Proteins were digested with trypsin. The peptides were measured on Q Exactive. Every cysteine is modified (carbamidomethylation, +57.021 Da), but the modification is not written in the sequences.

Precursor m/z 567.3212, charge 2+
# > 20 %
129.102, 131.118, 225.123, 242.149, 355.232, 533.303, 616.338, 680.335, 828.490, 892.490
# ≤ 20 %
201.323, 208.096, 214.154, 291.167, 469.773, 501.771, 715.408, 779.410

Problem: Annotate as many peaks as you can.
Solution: y3 at 291.167, y4 at 533.303, y5 at 680.335, y6 at 779.410, y7 at 892.490, b2 at 242.149, b3 at 355.232, y1-H2O at 129.102, y5-CH4SO at 616.338, y6-CH4SO at 715.408, y7-CH4SO at 828.490, y8-H2O^2 at 501.771, b2-NH3 at 225.123, a2 at 214.154

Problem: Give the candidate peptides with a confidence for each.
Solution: LQLVM[+15.9949]K[+114.0429]SGK - near certain

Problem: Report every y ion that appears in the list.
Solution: y3, y4, y5, y6 and y7.